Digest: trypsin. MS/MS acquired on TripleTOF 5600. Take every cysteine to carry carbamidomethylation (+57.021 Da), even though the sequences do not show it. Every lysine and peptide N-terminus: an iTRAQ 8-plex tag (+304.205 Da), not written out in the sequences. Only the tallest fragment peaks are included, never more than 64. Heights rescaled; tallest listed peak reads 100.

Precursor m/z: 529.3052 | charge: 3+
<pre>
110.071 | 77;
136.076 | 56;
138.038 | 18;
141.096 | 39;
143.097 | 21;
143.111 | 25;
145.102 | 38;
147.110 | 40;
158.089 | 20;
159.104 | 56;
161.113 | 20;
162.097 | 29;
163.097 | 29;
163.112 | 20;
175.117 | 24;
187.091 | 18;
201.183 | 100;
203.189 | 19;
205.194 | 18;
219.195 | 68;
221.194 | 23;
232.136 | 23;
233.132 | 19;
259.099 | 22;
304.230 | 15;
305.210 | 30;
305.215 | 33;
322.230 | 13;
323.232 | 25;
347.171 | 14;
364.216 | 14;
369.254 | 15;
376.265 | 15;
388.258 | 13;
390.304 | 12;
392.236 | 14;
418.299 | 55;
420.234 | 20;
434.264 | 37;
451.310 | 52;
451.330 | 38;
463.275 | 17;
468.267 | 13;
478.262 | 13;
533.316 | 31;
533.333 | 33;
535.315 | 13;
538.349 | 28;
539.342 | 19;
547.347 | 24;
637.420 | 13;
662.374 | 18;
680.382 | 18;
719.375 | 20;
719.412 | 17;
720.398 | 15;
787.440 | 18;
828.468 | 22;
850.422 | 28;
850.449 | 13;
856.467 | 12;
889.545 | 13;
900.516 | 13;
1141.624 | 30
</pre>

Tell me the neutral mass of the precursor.
1584.894 Da, from (m/z − 1.00728) × 3.

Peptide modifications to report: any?
No modifications to list.

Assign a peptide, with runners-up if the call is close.
LEDGMVVSK 0.99

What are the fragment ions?
418.299 = b1, 451.310 = y1, 434.264 = y5^2, 305.215 = intact tag, 538.349 = y2, 850.422 = b5, 547.347 = b2, 719.375 = b4, 662.374 = b3, 637.420 = y3, 390.304 = a1